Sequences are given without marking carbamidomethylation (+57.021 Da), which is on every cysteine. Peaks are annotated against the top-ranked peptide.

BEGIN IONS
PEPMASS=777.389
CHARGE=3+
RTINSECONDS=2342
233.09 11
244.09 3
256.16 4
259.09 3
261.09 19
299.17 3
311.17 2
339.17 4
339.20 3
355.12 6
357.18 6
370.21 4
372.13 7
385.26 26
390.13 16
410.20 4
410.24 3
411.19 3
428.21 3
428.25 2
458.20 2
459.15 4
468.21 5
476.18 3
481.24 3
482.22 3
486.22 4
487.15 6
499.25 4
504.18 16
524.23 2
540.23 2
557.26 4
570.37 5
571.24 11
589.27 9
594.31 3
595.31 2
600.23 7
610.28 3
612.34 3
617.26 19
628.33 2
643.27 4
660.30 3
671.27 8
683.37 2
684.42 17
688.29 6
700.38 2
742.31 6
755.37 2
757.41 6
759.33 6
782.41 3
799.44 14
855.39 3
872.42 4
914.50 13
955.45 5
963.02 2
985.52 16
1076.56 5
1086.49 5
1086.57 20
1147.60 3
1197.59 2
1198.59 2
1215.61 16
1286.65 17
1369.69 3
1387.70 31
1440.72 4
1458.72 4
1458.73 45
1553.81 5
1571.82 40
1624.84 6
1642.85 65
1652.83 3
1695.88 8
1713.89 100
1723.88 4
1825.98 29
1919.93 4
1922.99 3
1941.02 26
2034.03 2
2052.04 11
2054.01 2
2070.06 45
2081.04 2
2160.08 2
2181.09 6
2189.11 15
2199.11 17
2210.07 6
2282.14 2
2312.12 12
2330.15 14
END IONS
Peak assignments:
385.26 → y3 +PIR
570.37 → y5 +GK
684.42 → y6 +N
799.44 → y7 +D
985.52 → y8 +W
1086.57 → y9 +T
1215.61 → y10 +E
1286.65 → y11 +A
1387.70 → y12 +T
1458.73 → y13 +A
1571.82 → y14 +L
1642.85 → y15 +A
1713.89 → y16 +A
1941.02 → y18 +NL
2070.06 → y19 +E
2199.11 → y20 +E
261.09 → b2 +ME
390.13 → b3 +E
504.18 → b4 +N
617.26 → b5 +L
688.29 → b6 +A
759.33 → b7 +A
872.42 → b8 +L
782.41 → y7-NH3
1198.59 → y10-NH3
1369.69 → y12-H2O
1440.72 → y13-H2O
1553.81 → y14-H2O
1624.84 → y15-H2O
1695.88 → y16-H2O
1922.99 → y18-H2O
2052.04 → y19-H2O
2181.09 → y20-H2O
487.15 → b4-NH3
600.23 → b5-NH3
671.27 → b6-NH3
742.31 → b7-NH3
855.39 → b8-NH3
233.09 → a2
476.18 → a4
589.27 → a5
660.30 → a6
2330.15 → precursor
244.09 → EN internal
256.16 → LAA internal
259.09 → EE internal
299.17 → NLA internal
339.17 → ENL-H2O internal
357.18 → ENL internal
370.21 → NLAA internal
428.21 → ENLA internal
486.22 → EENL internal
Top hit: MEENLAALATAETWDNGKPIR
Confidence: high, 99%
PTMs: none; Molecular formula: C100H160N28O34S; Theoretical neutral mass: 2329.1372 Da; Share of listed intensity explained: 77%; Backbone bonds with an ion: 17 of 20; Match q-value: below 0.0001; Protein: Aldehyde dehydrogenase (CCNA_03695, A0A0H3CCV8); Precursor neutral mass: 2329.145 Da; Residues whose order the peaks leave open: G17-K18, P19-R21

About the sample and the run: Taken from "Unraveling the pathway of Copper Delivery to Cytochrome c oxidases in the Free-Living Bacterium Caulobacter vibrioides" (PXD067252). The analysed material came from Caulobacter vibrioides NA1000. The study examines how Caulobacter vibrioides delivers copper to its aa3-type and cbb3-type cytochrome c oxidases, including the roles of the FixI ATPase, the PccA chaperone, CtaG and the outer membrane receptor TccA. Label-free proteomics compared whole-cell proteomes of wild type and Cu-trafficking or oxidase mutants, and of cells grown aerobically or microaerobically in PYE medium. Sample details: strain: NA1000; material: whole cells. For digestion, trypsin was used. Instrument: timsTOF Pro.